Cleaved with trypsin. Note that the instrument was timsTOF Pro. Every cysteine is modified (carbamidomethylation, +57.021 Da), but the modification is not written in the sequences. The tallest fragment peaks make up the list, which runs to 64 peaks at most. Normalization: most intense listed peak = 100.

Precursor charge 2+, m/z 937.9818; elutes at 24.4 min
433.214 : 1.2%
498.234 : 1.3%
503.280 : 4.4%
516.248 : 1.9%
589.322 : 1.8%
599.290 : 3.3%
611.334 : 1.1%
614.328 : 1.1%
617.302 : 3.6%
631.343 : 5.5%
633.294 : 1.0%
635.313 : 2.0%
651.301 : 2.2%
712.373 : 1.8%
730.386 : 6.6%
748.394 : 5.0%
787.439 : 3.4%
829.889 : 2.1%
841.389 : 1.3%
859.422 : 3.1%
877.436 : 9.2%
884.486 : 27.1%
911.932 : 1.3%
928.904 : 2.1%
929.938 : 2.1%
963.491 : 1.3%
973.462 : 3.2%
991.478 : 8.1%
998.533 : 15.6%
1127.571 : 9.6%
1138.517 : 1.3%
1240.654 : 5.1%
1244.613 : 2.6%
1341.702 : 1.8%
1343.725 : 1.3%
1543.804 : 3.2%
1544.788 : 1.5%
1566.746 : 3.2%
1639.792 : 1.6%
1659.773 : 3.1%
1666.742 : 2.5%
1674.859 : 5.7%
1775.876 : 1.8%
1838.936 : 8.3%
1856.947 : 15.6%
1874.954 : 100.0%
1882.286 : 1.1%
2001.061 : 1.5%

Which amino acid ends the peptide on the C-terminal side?
K = lysine.

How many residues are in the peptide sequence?
A total of 17 residues.

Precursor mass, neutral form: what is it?
1873.949 Da, obtained as 2 × (m/z − 1.00728).

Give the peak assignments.
503.280 = y4; 631.343 = y5 +Q; 787.439 = y7 +GV; 884.486 = y8 +P; 998.533 = y9 +N; 1127.571 = y10 +E; 1240.654 = y11 +L; 1341.702 = y12 +T; 1543.804 = y14 +TT; 1674.859 = y15 +M; 1775.876 = y16 +T; 433.214 = b4; 635.313 = b6 +TT; 748.394 = b7 +L; 877.436 = b8 +E; 991.478 = b9 +N; 1244.613 = b12 +PGV; 516.248 = b5-18; 617.302 = b6-18; 730.386 = b7-18; 859.422 = b8-18; 973.462 = b9-18; 1874.954 = parent

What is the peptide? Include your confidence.
VTMTTTLENPGVQEVQK
Probability correct: 99%

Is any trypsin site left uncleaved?
No.

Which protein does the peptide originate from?
Titin (L914_14944, W2MTN9), residues 3739 to 3755 (shared; other genes: 3).

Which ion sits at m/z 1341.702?
m/z 1341.702, ion y12, the last 12 residues (TLENPGVQEVQK), charge 1+.

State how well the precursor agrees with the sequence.
Computed m/z 937.9800, giving +1.9 ppm error.